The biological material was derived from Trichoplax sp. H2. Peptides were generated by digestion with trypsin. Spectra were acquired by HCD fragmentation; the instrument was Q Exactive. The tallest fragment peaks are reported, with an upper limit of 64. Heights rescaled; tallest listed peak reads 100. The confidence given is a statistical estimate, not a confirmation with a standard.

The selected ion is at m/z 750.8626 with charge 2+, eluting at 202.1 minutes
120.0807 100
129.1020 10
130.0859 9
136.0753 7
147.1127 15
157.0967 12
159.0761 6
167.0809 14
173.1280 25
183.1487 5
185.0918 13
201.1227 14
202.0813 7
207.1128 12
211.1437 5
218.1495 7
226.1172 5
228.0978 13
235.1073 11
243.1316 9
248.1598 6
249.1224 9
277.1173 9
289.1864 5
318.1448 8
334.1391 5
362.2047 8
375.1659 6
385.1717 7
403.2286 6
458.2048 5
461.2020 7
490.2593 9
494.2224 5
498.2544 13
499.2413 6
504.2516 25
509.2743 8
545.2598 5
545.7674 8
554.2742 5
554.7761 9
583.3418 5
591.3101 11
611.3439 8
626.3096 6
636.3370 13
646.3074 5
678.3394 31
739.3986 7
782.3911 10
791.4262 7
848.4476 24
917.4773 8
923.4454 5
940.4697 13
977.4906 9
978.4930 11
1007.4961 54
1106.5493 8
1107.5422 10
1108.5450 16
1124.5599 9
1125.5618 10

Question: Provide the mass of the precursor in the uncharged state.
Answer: That works out to 1499.711 Da: (m/z − 1.00728) × 2.

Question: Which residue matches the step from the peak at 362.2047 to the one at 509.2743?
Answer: For a gap of 147.0696, the match is phenylalanine (F), with residue mass 147.0684.

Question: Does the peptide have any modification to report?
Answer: Yes. To report: carbamidomethylation on C8.

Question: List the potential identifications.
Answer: ASSFTPQC[Carbamidomethyl]LFNTK (99%)

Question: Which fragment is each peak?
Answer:
147.1127 y1
248.1598 y2
362.2047 y3
509.2743 y4
782.3911 y6
1007.4961 y8
504.2516 y8 2+
1108.5450 y9
554.7761 y9 2+
159.0761 b2
494.2224 b5
129.1020 y1-H2O
130.0859 y1-NH3
545.7674 y9-H2O 2+
228.0978 b3-H2O
375.1659 b4-H2O
120.0807 immonium F
Looks chimeric with: LPTGEIQSNPSFEGLSTSNAAK, charge 3, m/z 750.04; its peaks: b2 211.1437, y2 218.1495, y3 289.1864, y4 403.2286, y5 490.2593, b5 498.2544, y6 591.3101, b6 611.3439, y7 678.3394, b7 739.3986, y8 791.4262, y9 848.4476, b9 940.4697, y10 977.4906, b11 1124.5599